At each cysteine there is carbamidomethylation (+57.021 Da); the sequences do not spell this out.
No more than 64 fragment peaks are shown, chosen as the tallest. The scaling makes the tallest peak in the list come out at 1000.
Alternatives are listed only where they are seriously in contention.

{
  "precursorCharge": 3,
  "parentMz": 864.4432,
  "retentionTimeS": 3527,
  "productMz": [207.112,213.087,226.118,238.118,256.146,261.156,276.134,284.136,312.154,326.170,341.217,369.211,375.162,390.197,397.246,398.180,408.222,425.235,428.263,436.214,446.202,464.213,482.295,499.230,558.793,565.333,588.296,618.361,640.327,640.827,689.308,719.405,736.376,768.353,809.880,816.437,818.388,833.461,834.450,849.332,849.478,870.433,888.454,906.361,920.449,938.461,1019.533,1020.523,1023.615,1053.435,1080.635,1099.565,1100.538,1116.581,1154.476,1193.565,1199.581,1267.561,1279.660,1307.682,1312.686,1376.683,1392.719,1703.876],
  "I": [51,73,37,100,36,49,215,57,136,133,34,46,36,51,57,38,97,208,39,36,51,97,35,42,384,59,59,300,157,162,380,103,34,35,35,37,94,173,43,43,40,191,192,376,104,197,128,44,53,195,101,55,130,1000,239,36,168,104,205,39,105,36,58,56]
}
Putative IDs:
* AYGTAPVEVPDVIYPWNTPIFNK (confidence 99%)
Formula: C124H179N27O34
Precursor error: -1.2 ppm
Bonds covered: 12 of 22
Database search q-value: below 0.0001
Protein match: RRM domain-containing protein (NEZAVI_LOCUS4338, A0A9P0E7J8)
Residues: 4-26
Order not fixed by the main ion series: A1-A5, P6-V9, P10-D11, P19-I20, N22-K23
Fragment assignments:
* 261.156 = y2
* 408.222 = y3
* 618.361 = y5
* 719.405 = y6
* 833.461 = y7
* 1019.533 = y8
* 1116.581 = y9
* 558.793 = y9(2+)
* 1279.660 = y10
* 640.327 = y10(2+)
* 1392.719 = y11
* 1703.876 = y14
* 464.213 = b5
* 888.454 = b9
* 1100.538 = b11
* 1199.581 = b12
* 1312.686 = b13
* 816.437 = y7-NH3
* 1099.565 = y9-NH3
* 375.162 = b4-H2O
* 446.202 = b5-H2O
* 870.433 = b9-H2O
* 207.112 = a2
* 213.087 = int(PD)
* 312.154 = int(VPD)
* 326.170 = int(PVE)
* 369.211 = int(TAPV)
* 398.180 = int(PWN)
* 499.230 = int(PWNT)
* 640.827 = y10(2+) M+1

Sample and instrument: The sample was prepared from Nezara viridula. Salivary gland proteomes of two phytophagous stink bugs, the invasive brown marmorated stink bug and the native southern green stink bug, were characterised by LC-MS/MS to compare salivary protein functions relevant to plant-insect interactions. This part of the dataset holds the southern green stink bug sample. Experimental condition: material: salivary glands; sex and stage: mature female; extract: soluble protein extract, trypsin digest. For digestion, trypsin was used. The instrument used was Q Exactive Plus.